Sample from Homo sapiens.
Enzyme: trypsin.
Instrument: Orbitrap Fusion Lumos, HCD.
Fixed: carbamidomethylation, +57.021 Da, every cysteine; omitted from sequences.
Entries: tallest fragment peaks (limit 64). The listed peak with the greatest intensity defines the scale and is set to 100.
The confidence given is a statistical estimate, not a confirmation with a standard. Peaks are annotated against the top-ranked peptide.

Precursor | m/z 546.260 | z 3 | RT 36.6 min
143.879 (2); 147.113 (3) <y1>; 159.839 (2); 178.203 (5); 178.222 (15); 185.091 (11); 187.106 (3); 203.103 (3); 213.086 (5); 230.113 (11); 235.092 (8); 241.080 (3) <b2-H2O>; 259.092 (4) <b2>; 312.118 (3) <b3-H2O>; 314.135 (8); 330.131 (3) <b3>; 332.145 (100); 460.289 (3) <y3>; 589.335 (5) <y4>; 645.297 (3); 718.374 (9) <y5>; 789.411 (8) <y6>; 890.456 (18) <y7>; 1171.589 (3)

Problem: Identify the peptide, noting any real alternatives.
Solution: EEASGSSVTAEEAK[GG]K, probability 99%